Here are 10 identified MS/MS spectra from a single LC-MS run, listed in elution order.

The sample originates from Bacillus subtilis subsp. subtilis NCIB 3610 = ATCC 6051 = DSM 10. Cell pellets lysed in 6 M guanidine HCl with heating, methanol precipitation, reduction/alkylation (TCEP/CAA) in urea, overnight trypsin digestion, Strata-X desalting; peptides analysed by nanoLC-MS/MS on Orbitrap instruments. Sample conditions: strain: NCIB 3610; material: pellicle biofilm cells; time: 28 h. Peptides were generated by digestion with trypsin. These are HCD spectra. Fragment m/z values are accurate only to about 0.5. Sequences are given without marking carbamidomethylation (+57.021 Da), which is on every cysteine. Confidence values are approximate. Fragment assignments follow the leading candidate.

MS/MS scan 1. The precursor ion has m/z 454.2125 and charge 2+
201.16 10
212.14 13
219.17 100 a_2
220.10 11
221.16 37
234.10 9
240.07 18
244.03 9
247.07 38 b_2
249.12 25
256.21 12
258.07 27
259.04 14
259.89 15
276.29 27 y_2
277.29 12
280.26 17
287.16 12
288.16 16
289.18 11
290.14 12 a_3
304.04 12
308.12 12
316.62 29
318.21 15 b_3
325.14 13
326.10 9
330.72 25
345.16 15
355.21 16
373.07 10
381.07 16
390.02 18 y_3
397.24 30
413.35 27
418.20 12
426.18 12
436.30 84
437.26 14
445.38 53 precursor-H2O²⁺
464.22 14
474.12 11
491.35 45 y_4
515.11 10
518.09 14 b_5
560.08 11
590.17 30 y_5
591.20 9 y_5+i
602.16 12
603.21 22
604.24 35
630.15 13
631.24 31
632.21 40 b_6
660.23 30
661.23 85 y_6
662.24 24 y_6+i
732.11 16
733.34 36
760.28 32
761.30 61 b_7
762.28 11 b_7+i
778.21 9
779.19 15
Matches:
* DMAVTNEK [0.99]
Chemical formula: C36H62N10O15S; Calculated mass: 906.4117 Da; Cleavages seen: 6 of 7; Source protein: Cell shape-determining protein MreC (mreC, Q01466); Species: Bacillus subtilis

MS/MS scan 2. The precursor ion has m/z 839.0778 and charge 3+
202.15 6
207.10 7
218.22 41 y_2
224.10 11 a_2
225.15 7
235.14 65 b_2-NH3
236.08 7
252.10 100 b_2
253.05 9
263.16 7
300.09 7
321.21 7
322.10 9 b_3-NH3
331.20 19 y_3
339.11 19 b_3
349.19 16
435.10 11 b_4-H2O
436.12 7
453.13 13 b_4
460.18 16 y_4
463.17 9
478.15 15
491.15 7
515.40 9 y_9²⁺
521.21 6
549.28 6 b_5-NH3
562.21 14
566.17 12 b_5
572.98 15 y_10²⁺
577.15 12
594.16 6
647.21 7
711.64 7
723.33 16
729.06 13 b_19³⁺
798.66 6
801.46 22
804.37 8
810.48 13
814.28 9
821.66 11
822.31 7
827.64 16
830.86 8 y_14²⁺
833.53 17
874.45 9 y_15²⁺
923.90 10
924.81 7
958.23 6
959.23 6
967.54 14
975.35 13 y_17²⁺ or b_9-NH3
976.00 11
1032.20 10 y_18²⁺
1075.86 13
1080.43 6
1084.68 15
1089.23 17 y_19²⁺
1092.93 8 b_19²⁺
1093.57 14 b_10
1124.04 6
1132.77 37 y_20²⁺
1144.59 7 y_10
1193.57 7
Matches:
* NHSNITTSHTYDDRVNTVEIAK [0.99]
Chemical formula: C105H167N33O39; Calculated mass: 2514.2099 Da; Cleavages seen: 12 of 21; Source protein: Biotin synthase (bioB, P53557); Species: Bacillus subtilis

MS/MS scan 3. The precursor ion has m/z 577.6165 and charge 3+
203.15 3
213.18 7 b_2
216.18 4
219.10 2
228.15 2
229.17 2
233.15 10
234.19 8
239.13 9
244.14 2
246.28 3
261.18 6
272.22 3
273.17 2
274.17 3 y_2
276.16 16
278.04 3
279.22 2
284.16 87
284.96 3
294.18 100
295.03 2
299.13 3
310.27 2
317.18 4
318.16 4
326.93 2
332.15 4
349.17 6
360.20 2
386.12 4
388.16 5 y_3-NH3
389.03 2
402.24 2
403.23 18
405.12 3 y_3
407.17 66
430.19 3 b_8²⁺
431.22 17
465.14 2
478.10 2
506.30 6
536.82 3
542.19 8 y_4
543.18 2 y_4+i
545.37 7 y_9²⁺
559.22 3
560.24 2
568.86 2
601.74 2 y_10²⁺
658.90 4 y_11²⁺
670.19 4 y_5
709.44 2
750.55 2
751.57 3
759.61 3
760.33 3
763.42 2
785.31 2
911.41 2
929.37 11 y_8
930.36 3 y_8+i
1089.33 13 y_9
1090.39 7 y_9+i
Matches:
* VITTNICGSDQHMVR [0.90]
Chemical formula: C70H119N23O24S2; Calculated mass: 1729.8240 Da; Cleavages seen: 10 of 14; Source protein: Glutathione-independent formaldehyde dehydrogenase (yycR, Q45604); Species: Bacillus subtilis

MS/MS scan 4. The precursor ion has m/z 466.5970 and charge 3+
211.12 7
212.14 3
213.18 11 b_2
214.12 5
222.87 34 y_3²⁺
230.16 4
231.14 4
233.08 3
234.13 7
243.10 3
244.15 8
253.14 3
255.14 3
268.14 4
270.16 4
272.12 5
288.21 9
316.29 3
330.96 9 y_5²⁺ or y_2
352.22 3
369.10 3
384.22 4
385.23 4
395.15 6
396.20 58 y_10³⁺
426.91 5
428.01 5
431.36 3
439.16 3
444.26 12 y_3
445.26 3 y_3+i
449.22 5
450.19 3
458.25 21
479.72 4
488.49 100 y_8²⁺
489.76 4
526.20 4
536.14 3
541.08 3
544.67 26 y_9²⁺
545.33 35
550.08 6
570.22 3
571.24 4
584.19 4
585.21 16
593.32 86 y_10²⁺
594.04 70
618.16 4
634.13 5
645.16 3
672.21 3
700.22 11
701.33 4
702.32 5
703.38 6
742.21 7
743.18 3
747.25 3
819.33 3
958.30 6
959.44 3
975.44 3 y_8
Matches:
* VIPIGEETDLRR [0.98]
Chemical formula: C60H104N18O20; Calculated mass: 1396.7674 Da; Cleavages seen: 4 of 11; Source protein: Putative ABC transporter ATP-binding protein AlbC (albC, P71009); Species: Bacillus subtilis

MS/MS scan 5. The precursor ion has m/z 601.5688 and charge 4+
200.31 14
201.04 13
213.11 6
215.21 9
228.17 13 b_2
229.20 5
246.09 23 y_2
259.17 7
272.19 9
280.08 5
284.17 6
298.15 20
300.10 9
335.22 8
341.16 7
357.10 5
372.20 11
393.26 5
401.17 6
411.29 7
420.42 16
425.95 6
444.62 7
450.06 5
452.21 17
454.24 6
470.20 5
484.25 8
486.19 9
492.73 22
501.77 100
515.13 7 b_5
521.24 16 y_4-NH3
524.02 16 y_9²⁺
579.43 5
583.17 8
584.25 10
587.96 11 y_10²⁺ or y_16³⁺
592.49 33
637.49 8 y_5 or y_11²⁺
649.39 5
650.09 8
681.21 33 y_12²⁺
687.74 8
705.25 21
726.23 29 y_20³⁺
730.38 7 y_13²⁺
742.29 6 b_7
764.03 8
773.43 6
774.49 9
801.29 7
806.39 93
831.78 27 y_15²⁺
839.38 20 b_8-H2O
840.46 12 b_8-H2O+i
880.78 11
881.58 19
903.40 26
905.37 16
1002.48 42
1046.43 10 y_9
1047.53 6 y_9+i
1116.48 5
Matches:
* NLDDGKVDSVSVQPVRGVYEVK [0.99]
Chemical formula: C104H171N29O36; Calculated mass: 2402.2442 Da; Cleavages seen: 7 of 21; Source protein: ATP-dependent zinc metalloprotease FtsH (ftsH, P37476); Species: Bacillus subtilis

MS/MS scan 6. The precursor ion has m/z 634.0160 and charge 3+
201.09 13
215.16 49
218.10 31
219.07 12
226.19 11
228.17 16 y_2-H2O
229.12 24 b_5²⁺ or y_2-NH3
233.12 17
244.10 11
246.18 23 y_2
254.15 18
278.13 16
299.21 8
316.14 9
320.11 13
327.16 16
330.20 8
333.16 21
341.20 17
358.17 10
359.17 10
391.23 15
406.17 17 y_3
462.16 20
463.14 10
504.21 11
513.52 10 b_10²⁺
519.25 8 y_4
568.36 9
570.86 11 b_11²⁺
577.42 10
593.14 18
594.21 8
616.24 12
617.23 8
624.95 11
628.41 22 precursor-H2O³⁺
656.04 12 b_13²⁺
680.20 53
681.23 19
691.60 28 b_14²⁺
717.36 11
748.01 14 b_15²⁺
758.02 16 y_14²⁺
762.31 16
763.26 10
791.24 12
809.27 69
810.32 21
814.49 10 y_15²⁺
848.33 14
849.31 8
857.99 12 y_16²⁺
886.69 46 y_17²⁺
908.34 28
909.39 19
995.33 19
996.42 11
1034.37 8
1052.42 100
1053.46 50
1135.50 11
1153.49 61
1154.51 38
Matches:
* KGSLATVRPDDLGAICVK [0.99]
Chemical formula: C81H142N24O26S; Calculated mass: 1899.0248 Da; Cleavages seen: 10 of 17; Source protein: 3-ketoacyl-CoA thiolase (fadA, O32177); Species: Bacillus subtilis

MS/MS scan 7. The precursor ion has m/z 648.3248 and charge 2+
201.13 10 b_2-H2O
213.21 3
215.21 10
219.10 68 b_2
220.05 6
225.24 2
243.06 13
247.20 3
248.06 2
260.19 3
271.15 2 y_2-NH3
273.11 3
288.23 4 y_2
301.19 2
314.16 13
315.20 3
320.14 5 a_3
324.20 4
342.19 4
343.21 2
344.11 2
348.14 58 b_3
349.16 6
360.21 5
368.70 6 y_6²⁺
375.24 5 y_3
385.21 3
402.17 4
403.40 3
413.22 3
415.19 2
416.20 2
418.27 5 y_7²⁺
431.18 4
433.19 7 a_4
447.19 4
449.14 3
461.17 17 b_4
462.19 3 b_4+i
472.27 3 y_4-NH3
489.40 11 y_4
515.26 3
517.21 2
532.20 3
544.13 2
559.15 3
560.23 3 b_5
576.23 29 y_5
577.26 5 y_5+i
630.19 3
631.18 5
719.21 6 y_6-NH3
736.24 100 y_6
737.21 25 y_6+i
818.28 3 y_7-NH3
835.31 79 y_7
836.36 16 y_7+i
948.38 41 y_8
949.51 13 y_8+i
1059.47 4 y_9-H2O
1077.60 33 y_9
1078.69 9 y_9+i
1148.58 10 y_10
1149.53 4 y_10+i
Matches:
* FAELVCSNSLR [0.99]
Chemical formula: C55H90N16O18S; Calculated mass: 1294.6340 Da; Cleavages seen: 9 of 10; Source protein: Methylenetetrahydrofolate--tRNA-(uracil-5-)-methyltransferase TrmFO (trmFO, P39815); Species: Bacillus subtilis

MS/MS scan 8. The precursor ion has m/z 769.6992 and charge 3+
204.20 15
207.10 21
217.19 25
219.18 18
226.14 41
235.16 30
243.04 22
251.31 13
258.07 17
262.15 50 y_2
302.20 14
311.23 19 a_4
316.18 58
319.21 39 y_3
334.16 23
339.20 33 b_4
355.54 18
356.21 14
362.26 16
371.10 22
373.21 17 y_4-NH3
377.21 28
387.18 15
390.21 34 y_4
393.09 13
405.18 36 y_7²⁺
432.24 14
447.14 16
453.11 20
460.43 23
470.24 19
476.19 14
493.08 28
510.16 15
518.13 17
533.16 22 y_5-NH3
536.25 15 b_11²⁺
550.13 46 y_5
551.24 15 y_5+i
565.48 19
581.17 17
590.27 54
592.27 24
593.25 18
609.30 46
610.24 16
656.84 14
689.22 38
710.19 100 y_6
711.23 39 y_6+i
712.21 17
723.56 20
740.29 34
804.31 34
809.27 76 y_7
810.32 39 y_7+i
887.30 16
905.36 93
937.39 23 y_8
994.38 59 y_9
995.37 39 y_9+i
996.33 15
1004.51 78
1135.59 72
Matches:
* AIPGALNGVMFNQGQVCCAGSR [0.90]
Chemical formula: C95H155N31O30S3; Calculated mass: 2306.0718 Da; Cleavages seen: 10 of 21; Source protein: Putative aldehyde dehydrogenase DhaS (dhaS, O34660); Species: Bacillus subtilis

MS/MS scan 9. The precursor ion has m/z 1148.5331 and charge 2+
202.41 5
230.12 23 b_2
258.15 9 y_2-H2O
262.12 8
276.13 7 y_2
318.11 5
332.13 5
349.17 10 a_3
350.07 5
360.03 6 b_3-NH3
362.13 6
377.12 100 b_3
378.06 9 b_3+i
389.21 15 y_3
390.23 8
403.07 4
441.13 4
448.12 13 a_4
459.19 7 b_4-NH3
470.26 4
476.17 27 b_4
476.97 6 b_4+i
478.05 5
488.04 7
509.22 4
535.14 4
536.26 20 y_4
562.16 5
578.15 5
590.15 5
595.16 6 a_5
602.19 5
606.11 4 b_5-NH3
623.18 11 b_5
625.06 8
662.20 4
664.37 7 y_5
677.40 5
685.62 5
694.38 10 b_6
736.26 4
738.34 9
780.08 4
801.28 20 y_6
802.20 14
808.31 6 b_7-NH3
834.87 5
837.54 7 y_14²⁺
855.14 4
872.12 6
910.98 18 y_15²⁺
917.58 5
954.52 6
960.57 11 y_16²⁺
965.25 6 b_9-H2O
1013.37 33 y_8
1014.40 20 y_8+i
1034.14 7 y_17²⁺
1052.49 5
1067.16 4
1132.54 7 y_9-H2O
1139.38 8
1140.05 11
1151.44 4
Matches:
* NDFVFAMTGYHPDHQFLEK [0.99]
Chemical formula: C106H146N26O30S; Calculated mass: 2295.0419 Da; Cleavages seen: 11 of 18; Source protein: Bacilliredoxin reductase Bdr (bdr, P50736); Species: Bacillus subtilis

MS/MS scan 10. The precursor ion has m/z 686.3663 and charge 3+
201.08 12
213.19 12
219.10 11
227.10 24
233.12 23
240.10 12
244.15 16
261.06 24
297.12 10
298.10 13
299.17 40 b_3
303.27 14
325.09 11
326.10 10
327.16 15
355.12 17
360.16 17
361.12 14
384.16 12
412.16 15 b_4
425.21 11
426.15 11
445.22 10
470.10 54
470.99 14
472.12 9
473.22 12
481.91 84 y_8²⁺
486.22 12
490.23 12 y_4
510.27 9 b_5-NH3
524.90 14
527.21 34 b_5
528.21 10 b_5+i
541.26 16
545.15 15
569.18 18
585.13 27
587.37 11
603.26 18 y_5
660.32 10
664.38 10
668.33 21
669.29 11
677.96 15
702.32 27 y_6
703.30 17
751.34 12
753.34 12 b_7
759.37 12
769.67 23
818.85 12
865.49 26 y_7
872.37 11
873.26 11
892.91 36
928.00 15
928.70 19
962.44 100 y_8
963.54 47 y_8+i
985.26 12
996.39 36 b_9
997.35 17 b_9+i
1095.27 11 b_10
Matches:
* LGQIDPEQDVPYVLETIK [0.99]
Chemical formula: C93H149N21O31; Calculated mass: 2056.0728 Da; Cleavages seen: 10 of 17; Source protein: Uroporphyrinogen decarboxylase (hemE, P32395); Species: Bacillus subtilis